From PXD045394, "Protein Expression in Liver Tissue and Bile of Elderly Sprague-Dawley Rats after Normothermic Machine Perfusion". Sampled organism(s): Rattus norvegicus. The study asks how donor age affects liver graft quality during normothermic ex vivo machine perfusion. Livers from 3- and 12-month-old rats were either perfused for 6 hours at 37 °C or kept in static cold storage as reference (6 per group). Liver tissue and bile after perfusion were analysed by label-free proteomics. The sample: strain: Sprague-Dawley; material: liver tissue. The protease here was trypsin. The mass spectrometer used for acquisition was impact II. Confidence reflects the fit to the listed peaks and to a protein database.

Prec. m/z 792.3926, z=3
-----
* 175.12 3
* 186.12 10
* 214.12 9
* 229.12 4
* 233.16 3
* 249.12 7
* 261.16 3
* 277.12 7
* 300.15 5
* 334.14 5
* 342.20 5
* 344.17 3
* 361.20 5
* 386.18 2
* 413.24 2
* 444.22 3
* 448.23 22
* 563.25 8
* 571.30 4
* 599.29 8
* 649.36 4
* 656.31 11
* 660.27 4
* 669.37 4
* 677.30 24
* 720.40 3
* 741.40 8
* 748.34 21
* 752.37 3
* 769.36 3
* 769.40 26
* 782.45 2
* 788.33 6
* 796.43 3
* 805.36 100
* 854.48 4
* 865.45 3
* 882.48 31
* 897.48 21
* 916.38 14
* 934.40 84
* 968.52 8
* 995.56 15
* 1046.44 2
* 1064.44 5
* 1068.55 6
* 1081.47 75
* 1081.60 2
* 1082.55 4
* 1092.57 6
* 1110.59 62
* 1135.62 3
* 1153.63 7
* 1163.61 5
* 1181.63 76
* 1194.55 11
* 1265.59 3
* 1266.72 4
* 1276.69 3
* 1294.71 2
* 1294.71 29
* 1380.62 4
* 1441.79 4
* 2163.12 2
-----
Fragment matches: {"175.12": "y1 +R", "361.20": "y2 +W", "448.23": "y3 +S", "563.25": "y4 +D", "677.30": "y5 +N", "748.34": "y6 +A", "805.36": "y7 +G", "934.40": "y8 +E", "1081.47": "y9 +F", "1194.55": "y10 +L", "1265.59": "y11 +A", "1380.62": "y12 +D", "214.12": "b2 +NV", "599.29": "b5 +TFH", "656.31": "b6 +G", "769.40": "b7 +I", "882.48": "b8 +L", "995.56": "b9 +L", "1110.59": "b10 +D", "1181.63": "b11 +A", "1294.71": "b12 +L", "1441.79": "b13 +F", "344.17": "y2-NH3", "660.27": "y5-NH3", "788.33": "y7-NH3", "916.38": "y8-H2O", "1064.44": "y9-NH3", "444.22": "b4-H2O", "752.37": "b7-NH3", "865.45": "b8-NH3", "1092.57": "b10-H2O", "1163.61": "b11-H2O", "1276.69": "b12-H2O", "186.12": "a2", "571.30": "a5", "741.40": "a7", "854.48": "a8", "1153.63": "a11", "1266.72": "a12", "229.12": "internal LD", "233.16": "internal LF-CO", "249.12": "internal TF", "261.16": "internal LF", "277.12": "internal FE", "300.15": "internal LDA", "334.14": "internal FEG", "342.20": "internal LLD", "386.18": "internal TFH", "413.24": "internal LLDA"}
Hits:
- NVTFHGILLDALFEGANDSWR | almost certain, 99%
Modifications: none
Theoretical neutral mass: 2374.1706 Da
Source protein: Fatty acid synthase (Fasn, P12785)
Protein's organism: Rattus norvegicus
Measured neutral mass: 2374.156 Da